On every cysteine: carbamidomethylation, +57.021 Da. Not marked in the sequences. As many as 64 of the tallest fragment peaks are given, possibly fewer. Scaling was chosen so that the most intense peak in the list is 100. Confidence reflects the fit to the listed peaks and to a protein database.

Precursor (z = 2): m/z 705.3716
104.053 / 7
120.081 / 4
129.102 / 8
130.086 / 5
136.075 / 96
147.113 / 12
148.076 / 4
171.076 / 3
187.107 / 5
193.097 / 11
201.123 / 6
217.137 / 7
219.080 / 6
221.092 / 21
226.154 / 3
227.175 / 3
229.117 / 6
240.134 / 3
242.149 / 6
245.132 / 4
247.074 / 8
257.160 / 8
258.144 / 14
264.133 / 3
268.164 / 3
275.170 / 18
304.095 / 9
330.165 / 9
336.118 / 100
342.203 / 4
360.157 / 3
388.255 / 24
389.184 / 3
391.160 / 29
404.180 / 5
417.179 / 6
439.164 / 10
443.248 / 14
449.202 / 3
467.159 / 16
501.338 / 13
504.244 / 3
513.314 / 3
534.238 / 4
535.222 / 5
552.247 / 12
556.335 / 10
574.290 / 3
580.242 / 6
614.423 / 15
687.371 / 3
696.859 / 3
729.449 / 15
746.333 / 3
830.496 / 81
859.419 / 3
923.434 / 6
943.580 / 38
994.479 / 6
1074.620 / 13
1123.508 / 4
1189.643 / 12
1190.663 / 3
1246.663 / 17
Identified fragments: 147.113 [y1], 275.170 [y2], 388.255 [y3], 501.338 [y4], 614.423 [y5], 729.449 [y6], 830.496 [y7], 943.580 [y8], 1074.620 [y9], 1189.643 [y10], 1246.663 [y11], 221.092 [b2], 336.118 [b3], 467.159 [b4], 580.242 [b5], 129.102 [y1-H2O], 130.086 [y1-NH3], 257.160 [y2-H2O], 258.144 [y2-NH3], 193.097 [a2], 439.164 [a4], 552.247 [a5], 696.859 [precursor-NH3++], 201.123 [internal-DL-CO], 217.137 [internal-MI-CO], 219.080 [internal-DM-CO], 227.175 [internal-LL], 229.117 [internal-DL], 242.149 [internal-LQ], 245.132 [internal-MI], 247.074 [internal-DM], 304.095 [internal-GDM], 330.165 [internal-ITD], 342.203 [internal-DLL], 360.157 [internal-DMI], 417.179 [internal-GDMI], 443.248 [internal-ITDL], 104.053 [Imm-M], 136.075 [Imm-Y]
ID: YGDMITDLLLQK 0.99
Modified residues: none | Molecular formula: C63H104N14O20S | Intensity explained: 84% | Cleavages seen: 11 of 11 | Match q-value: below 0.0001 | Protein match: Peptidase A1 domain-containing protein (AXG93_2255s1050, A0A176W896) | Organism: Marchantia polymorpha | Observed mass: 1408.729 Da | Residues whose order the peaks leave open: none

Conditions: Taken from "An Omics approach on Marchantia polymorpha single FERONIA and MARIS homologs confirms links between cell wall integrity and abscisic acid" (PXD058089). The specimen is from Marchantia polymorpha. Sample conditions: run type: fraction series; material: thallus with rhizoids; pooled conditions: Tak-1, Tak-2, Mpfer-1, Mpmri-1; extract: strong cation exchange fractionation; fraction: SCX fraction 8. Proteins were cut into peptides with trypsin. Fragmentation: HCD; instrument: Q Exactive Plus.